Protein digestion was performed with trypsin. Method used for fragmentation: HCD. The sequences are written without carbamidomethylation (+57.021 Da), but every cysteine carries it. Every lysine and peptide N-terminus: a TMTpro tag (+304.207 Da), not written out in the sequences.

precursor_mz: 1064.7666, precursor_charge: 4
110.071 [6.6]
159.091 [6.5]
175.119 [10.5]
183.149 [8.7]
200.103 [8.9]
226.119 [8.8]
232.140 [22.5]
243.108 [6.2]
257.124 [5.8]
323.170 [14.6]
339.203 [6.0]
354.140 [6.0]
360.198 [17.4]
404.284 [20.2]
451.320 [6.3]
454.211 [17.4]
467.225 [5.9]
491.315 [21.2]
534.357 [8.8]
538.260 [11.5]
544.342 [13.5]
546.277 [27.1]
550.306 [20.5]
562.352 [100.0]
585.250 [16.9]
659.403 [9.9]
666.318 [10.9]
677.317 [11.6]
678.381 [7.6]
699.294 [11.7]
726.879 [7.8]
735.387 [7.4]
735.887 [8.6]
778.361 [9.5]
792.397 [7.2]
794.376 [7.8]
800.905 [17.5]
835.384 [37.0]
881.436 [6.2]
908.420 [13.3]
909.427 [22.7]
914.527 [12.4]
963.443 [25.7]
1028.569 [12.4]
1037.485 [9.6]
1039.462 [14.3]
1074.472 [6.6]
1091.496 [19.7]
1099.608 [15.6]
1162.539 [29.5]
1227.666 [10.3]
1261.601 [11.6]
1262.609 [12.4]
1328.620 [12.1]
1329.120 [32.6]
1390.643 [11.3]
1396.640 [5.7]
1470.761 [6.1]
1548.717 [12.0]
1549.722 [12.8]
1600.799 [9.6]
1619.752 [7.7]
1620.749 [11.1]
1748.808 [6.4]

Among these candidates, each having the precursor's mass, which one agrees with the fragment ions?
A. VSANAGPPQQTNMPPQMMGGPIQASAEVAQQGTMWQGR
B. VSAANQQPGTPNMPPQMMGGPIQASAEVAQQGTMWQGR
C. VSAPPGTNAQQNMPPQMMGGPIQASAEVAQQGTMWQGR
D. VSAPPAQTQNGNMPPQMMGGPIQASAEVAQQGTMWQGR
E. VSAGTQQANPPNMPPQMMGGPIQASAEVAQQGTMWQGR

Answer: C

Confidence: very strong
Ions assigned: b3+ at 562.352 | y7+ at 835.384 | y25++ isotope at 1329.120 | y10+ at 1162.539 | y4+ at 546.277 | y8+ at 963.443 | y2+ at 232.140 | b2+ at 491.315 | b1+ at 404.284 | y9+ at 1091.496 | y3+ at 360.198 | MPPQ internal at 454.211 | PPQMM internal at 585.250 | b9+ at 1099.608 | PPQ internal at 323.170 | b3-H2O+ at 544.342 | y14+ isotope at 1549.722 | b7+ at 914.527 | b8+ at 1028.569 | y11+ isotope at 1262.609 | y25++ at 1328.620 | y14+ at 1548.717 | y5+ at 677.317 | y11+ at 1261.601 | PPGTNA internal at 538.260 | y12+ at 1390.643 | y15+ isotope at 1620.749 | y1+ at 175.119 | b10+ at 1227.666 | b4+ at 659.403 | b13+ at 1600.799 | y6+ at 778.361 | AQ internal at 200.103 | PQ internal at 226.119 | a3+ at 534.357 | y15+ at 1619.752 | y9-NH3+ at 1074.472 | imm. W at 159.091 | QN internal at 243.108 | PIQ internal at 339.203 | PPGTN internal at 467.225 | QQ internal at 257.124